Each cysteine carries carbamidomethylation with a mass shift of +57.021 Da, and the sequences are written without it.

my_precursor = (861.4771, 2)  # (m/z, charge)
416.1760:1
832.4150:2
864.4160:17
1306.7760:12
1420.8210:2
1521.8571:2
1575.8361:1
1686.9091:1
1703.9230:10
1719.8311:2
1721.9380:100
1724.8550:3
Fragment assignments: y11 (1306.7760), y12 +N (1420.8210), y13 +T (1521.8571), b4 (416.1760), b14 (1575.8361), prec (1721.9380)
Best match: EATNPPIIQEEKPKK [0.90]
Calculated monoisotopic mass: 1720.9359 Da
Precursor error: +2.1 ppm
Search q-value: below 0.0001
Source protein: Protein disulfide-isomerase A3 (Pdia3, P27773)
Taxon: Mus musculus
Order not shown by the fragments: E1-A2, P5-K14

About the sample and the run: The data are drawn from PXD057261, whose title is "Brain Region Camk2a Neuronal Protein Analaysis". Sample source (organism): Mus musculus. Sample details: extract: BONCAT-labelled protein enrichment (DBCO beads). Protease: trypsin. Tandem mass spectra were obtained on timsTOF Pro.